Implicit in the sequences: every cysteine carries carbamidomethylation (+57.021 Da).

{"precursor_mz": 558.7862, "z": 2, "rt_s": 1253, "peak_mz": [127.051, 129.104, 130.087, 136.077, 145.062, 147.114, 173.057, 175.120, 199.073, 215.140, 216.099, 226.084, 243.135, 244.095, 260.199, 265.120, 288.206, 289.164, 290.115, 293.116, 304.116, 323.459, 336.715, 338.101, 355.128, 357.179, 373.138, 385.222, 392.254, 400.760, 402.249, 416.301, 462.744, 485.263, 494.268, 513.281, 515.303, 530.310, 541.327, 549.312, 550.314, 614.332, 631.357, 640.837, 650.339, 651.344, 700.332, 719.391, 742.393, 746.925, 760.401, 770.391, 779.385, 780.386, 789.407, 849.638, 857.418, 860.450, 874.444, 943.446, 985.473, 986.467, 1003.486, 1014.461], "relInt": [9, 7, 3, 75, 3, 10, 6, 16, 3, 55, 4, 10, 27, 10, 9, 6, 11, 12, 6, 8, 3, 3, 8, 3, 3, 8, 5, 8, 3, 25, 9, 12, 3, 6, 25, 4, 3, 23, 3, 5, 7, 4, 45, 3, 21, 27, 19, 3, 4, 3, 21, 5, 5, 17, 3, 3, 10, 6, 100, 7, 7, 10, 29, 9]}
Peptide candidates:
1) LENETQLNR, probability 0.99
Monoisotopic mass: 1115.5571 Da
Precursor mass error: +0.7 ppm
Share of listed intensity explained: 52%
Backbone bonds with an ion: 8 of 8
Observed mass: 1115.558 Da
Order not fixed by the main ion series: none
Fragment assignments:
175.120 → y1
215.140 → a2
216.099 → internal EN-CO
226.084 → internal EN-H2O
243.135 → b2
244.095 → internal EN
289.164 → y2
355.128 → internal ENE-H2O
357.179 → b3
373.138 → internal ENE
385.222 → y3-NH3
402.249 → y3
513.281 → y4-NH3
530.310 → y4
614.332 → y5-NH3
631.357 → y5
742.393 → y6-H2O
760.401 → y6
857.418 → y7-NH3
874.444 → y7
985.473 → y8-H2O
986.467 → y8-NH3
1003.486 → y8

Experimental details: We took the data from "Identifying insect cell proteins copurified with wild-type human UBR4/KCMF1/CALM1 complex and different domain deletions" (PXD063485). The analysed material came from Trichoplusia ni. The enzyme used for digestion was trypsin. Spectra from Orbitrap Exploris 480, fragmentation method HCD.